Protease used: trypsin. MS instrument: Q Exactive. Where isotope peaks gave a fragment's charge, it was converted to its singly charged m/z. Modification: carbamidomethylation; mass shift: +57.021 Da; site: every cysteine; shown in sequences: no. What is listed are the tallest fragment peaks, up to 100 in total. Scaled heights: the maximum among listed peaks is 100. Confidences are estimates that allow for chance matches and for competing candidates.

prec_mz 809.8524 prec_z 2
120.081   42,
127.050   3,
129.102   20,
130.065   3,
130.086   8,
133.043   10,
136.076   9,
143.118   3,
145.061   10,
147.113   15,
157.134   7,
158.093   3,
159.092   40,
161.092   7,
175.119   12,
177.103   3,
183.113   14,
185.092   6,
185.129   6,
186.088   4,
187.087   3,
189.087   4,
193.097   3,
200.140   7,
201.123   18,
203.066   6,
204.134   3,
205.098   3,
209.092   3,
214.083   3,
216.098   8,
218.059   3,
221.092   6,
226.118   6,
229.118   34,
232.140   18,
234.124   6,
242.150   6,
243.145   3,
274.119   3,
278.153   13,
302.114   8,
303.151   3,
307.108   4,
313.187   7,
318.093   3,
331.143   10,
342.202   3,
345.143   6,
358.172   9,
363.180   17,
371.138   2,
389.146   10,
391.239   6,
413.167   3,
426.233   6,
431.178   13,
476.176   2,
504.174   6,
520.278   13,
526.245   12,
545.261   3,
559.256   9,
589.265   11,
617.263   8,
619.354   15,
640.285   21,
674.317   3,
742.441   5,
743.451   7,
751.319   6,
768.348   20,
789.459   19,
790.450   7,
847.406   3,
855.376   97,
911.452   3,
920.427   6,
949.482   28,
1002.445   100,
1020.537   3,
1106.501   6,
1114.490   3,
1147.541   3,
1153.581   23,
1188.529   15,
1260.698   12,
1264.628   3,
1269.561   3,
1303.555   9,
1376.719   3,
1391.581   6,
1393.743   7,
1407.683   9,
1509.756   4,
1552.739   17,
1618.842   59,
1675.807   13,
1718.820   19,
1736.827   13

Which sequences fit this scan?
LDSDWFSQNYMGR
Est. probability: 99%

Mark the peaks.
imm F (120.081) | imm Y (136.076) | y1-17 (158.093) | imm W (159.092) | y1 (175.119) | a2 (201.123) | int DS (203.066) | int SQ (216.098) | b2 (229.118) | y2 (232.140) | int DW-28 (274.119) | int DW (302.114) | int DSD (318.093) | y3 (363.180) | int SDW-18 (371.138) | int SDW (389.146) | b4-18 (413.167) | b4 (431.178) | int DSDW (504.174) | y4 (526.245) | a5 (589.265) | b5 (617.263) | y5 (640.285) | y6-17 (751.319) | y6 (768.348) | y7 (855.376) | y8 (1002.445) | y9 (1188.529) | y10 (1303.555)

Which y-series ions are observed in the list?
y1, y2, y3, y4, y5, y6, y7, y8, y9 and y10.